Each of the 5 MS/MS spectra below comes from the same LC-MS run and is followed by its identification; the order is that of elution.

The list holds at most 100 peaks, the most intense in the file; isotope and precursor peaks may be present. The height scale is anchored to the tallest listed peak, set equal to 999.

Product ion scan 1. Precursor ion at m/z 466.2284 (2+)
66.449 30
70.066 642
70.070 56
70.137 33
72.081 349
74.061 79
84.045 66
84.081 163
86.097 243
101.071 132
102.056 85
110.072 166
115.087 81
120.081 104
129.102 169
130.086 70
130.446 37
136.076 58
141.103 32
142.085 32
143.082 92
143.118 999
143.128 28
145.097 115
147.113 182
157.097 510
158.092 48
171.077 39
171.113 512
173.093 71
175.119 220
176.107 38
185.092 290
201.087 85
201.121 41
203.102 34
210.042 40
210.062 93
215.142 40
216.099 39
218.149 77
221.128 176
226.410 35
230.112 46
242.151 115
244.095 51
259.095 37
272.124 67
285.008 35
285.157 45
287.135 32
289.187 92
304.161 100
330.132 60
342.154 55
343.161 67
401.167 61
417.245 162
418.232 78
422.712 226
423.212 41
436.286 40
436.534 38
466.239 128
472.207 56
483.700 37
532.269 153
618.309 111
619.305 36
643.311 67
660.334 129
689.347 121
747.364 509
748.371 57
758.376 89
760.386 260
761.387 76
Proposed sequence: SPSQDIER, very high
Modifications: none
Peak assignments: [(175.119, "y1"), (304.161, "y2"), (417.245, "y3"), (532.269, "y4"), (660.334, "y5"), (747.364, "y6"), (422.712, "y7++"), (185.092, "b2"), (272.124, "b3"), (158.092, "y1-NH3"), (287.135, "y2-NH3"), (643.311, "y5-NH3"), (157.097, "a2"), (70.066, "Imm-P"), (84.045, "Imm-E-H2O"), (86.097, "Imm-L/I"), (101.071, "Imm-Q"), (102.056, "Imm-E"), (423.212, "y7++ 13C"), (748.371, "y6 13C")]

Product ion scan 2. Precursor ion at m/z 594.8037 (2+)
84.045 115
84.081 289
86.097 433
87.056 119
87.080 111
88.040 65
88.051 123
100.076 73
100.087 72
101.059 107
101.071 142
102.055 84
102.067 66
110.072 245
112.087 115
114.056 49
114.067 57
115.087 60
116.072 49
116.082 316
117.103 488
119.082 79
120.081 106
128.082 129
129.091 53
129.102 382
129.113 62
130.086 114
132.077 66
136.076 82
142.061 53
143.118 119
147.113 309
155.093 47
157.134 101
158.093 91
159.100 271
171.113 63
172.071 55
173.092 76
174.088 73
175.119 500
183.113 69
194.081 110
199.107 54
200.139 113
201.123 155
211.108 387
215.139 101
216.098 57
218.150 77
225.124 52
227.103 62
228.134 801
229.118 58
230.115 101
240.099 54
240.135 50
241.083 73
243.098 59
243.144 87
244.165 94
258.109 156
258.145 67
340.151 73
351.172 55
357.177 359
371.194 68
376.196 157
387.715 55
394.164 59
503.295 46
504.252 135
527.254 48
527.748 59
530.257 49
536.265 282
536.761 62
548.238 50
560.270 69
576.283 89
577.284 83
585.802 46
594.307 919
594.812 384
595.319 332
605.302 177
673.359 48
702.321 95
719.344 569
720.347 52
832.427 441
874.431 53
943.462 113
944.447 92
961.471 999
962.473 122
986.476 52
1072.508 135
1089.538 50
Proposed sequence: VQEINTQSNR, very high
Modifications: none
Peak assignments: [(175.119, "y1"), (376.196, "y3"), (504.252, "y4"), (605.302, "y5"), (719.344, "y6"), (832.427, "y7"), (961.471, "y8"), (1089.538, "y9"), (228.134, "b2"), (357.177, "b3"), (158.093, "y1-NH3"), (702.321, "y6-NH3"), (351.172, "y6-H2O++"), (943.462, "y8-H2O"), (944.447, "y8-NH3"), (1072.508, "y9-NH3"), (536.265, "y9-H2O++"), (211.108, "b2-NH3"), (340.151, "b3-NH3"), (200.139, "a2"), (585.802, "p-H2O++"), (216.098, "int(NT)"), (230.115, "int(TQ)"), (240.099, "int(QE-H2O)"), (258.109, "int(QE)"), (371.194, "int(QEI)"), (84.045, "Imm-E-H2O"), (86.097, "Imm-L/I"), (87.056, "Imm-N"), (101.071, "Imm-Q"), (102.055, "Imm-E"), (112.087, "Imm-R-NH3"), (129.113, "Imm-R"), (720.347, "y6 13C"), (962.473, "y8 13C")]

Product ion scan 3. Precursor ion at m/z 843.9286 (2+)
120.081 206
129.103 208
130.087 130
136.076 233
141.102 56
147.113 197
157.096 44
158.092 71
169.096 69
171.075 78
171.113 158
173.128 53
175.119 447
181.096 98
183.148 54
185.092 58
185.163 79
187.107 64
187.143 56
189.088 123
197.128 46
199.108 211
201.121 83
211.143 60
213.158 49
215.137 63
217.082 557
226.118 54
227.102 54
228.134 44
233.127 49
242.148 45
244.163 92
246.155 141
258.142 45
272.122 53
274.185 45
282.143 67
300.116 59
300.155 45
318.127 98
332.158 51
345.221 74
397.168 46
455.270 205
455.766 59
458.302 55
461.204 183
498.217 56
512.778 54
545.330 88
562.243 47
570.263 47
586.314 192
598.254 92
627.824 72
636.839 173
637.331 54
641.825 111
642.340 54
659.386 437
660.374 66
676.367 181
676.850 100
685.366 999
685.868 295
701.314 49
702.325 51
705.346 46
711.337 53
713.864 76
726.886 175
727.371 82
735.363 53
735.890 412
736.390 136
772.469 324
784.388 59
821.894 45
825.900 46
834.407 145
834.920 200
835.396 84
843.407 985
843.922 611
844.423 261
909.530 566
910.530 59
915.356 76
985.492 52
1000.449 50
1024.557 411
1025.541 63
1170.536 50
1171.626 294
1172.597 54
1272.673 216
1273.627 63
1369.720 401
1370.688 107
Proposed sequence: TDTPTFDHINSLVAR, very high
Modifications: none
Peak assignments: [(175.119, "y1"), (246.155, "y2"), (345.221, "y3"), (458.302, "y4"), (659.386, "y6"), (772.469, "y7"), (909.530, "y8"), (455.270, "y8++"), (1024.557, "y9"), (512.778, "y9++"), (1171.626, "y10"), (586.314, "y10++"), (1272.673, "y11"), (636.839, "y11++"), (1369.720, "y12"), (685.366, "y12++"), (735.890, "y13++"), (217.082, "b2"), (318.127, "b3"), (158.092, "y1-NH3"), (627.824, "y11-H2O++"), (676.367, "y12-H2O++"), (676.850, "y12-NH3++"), (726.886, "y13-H2O++"), (727.371, "y13-NH3++"), (784.388, "y14-H2O++"), (300.116, "b3-H2O"), (397.168, "b4-H2O"), (498.217, "b5-H2O"), (189.088, "a2"), (834.920, "p-H2O++"), (843.922, "p++"), (171.113, "int(VA)"), (181.096, "int(TP-H2O)"), (185.163, "int(LV-CO)"), (199.108, "int(TP)"), (213.158, "int(LV)"), (228.134, "int(IN)"), (282.143, "int(TPT-H2O)"), (300.155, "int(TPT)"), (461.204, "int(PTFD)"), (120.081, "Imm-F"), (685.868, "y12++ 13C"), (736.390, "y13++ 13C"), (844.423, "p++ 13C"), (910.530, "y8 13C")]

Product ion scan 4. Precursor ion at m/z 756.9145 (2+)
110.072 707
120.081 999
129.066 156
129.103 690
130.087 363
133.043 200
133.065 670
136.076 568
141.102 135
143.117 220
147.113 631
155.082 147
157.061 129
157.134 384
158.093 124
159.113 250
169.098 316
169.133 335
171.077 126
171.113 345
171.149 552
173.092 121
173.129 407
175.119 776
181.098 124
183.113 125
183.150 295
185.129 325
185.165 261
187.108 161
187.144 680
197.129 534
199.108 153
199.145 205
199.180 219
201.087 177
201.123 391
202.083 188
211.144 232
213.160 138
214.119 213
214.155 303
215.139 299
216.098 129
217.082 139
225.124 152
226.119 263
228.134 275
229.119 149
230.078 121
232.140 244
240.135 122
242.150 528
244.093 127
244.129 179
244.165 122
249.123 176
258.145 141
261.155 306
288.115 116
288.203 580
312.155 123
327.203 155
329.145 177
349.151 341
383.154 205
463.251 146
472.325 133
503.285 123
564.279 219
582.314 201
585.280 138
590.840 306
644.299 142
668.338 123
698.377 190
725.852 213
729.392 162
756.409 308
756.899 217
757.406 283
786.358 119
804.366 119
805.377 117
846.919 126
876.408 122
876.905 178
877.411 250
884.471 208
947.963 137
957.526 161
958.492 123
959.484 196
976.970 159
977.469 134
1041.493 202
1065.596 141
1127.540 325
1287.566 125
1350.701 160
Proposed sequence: NSFVHLAQIELNK, very high
Modifications: none
Peak assignments: [(147.113, "y1"), (261.155, "y2"), (503.285, "y4"), (1065.596, "y9"), (202.083, "b2"), (349.151, "b3"), (585.280, "b5"), (129.103, "y1-H2O"), (130.087, "y1-NH3"), (244.129, "y2-NH3"), (110.072, "Imm-H"), (120.081, "Imm-F")]

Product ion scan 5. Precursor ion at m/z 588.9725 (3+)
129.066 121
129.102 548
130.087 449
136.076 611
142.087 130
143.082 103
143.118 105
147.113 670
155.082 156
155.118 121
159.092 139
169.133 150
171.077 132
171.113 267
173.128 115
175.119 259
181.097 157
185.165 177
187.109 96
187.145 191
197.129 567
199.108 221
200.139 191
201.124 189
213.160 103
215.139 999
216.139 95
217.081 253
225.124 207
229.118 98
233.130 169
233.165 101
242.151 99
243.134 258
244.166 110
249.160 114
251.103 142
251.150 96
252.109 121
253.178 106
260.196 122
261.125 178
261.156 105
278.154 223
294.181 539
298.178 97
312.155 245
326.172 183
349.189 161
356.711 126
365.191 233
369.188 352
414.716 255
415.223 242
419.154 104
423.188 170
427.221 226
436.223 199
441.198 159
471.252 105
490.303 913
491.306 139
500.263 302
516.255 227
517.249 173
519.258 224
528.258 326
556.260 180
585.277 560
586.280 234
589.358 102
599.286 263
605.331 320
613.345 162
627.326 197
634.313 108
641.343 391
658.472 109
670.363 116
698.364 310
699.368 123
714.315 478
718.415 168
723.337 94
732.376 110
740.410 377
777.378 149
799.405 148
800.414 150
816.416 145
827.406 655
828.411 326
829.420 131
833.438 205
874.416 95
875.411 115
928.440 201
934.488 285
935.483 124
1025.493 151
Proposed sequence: IYNHLVPTIDYSAMK, very high
Modifications: none
Peak assignments: [(147.113, "y1"), (278.154, "y2"), (349.189, "y3"), (436.223, "y4"), (599.286, "y5"), (714.315, "y6"), (827.406, "y7"), (928.440, "y8"), (1025.493, "y9"), (528.258, "b4"), (641.343, "b5"), (740.410, "b6"), (129.102, "y1-H2O"), (130.087, "y1-NH3"), (261.125, "y2-NH3"), (249.160, "a2"), (500.263, "a4"), (613.345, "a5"), (298.178, "int(VPT)"), (365.191, "int(NHL)"), (427.221, "int(PTID)"), (136.076, "Imm-Y"), (828.411, "y7 13C"), (829.420, "y7 13C2")]

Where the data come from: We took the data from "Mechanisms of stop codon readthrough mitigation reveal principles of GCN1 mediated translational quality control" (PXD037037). Organisms in this study: Caenorhabditis elegans and Homo sapiens. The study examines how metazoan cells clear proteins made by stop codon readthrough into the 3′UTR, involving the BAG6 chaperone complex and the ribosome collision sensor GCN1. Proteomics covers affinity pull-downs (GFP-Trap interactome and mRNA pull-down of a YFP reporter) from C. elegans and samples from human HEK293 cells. Enzyme used for proteolysis: trypsin. Instrument and fragmentation method: Q Exactive HF, HCD.